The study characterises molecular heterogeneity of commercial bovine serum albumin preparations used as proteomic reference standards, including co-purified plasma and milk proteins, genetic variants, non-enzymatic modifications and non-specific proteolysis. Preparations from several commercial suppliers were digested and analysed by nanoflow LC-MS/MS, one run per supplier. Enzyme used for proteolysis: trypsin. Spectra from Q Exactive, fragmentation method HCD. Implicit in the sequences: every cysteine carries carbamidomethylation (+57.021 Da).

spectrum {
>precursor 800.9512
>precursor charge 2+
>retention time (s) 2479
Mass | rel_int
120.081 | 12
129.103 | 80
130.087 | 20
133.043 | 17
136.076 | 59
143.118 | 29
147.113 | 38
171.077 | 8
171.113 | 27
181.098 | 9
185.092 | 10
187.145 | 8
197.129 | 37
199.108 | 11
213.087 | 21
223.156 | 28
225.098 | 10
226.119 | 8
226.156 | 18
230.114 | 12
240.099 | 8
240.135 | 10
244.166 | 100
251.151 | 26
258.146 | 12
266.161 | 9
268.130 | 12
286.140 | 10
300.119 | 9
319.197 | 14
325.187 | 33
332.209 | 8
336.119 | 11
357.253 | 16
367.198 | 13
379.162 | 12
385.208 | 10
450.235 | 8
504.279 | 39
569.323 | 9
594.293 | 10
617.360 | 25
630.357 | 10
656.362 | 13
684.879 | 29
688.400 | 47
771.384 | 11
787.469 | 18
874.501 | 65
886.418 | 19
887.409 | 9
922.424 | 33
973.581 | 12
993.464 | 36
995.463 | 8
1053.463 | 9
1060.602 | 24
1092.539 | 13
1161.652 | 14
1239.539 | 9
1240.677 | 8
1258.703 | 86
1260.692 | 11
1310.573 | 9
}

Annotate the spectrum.
y1 +K 147.113 | y3 +TA 319.197 | y5 +GQ 504.279 | y6 +L 617.360 | y7 +A 688.400 | y8 +V 787.469 | y9 +S 874.501 | y11 +SV 1060.602 | y12 +T 1161.652 | y13 +P 1258.703 | y1-H2O 129.103 | y1-NH3 130.087 | y14-H2O^2+ 684.879 | b2-H2O 197.129 | b3-H2O 325.187 | a2 187.145 | internal-SVA-H2O 240.135 | internal-SVA 258.146 | internal-PTS-H2O 268.130 | internal-PTS 286.140 | internal-PTSV 385.208

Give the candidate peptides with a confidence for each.
LTQPTSVSVALGQTAK
Chance of being right: 99%
Other candidates: n/a

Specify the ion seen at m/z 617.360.
Ion y6 is the peak at m/z 617.360: the last 6 residues (LGQTAK), charge 1+.

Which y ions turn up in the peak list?
y1, y3, y5, y6, y7, y8, y9, y11, y12 and y13.